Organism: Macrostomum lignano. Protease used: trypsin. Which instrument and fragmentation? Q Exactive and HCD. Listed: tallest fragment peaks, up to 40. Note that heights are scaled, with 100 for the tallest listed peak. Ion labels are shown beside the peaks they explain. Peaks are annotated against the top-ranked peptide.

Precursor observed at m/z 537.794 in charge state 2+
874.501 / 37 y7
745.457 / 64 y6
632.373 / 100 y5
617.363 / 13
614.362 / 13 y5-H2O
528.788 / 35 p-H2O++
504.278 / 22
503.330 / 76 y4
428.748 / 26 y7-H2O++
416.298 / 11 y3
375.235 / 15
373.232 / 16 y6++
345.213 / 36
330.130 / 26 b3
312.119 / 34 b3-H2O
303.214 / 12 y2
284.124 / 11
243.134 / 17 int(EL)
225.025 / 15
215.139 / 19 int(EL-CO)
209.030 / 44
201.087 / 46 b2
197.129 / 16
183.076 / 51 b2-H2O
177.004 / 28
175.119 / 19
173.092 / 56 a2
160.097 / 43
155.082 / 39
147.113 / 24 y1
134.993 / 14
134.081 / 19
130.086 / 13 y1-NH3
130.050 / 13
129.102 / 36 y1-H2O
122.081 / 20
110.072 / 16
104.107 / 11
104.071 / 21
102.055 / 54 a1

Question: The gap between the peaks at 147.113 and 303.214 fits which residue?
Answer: The interval measures 156.101 and matches arginine (R), residue mass 156.101.

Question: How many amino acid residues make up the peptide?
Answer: 9 residues long.

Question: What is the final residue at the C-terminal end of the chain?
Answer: K (lysine).

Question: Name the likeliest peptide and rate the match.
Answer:
1) EAELESLRK	almost certain

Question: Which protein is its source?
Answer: Uncharacterized protein (BOX15_Mlig010720g2, A0A267EM05), residues 523 to 531; it is shared, with other genes numbering 3.

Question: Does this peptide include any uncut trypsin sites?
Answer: 1, namely after R8.

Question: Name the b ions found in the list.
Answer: b2 and b3.

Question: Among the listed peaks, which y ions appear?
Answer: y1, y2, y3, y4, y5, y6 and y7.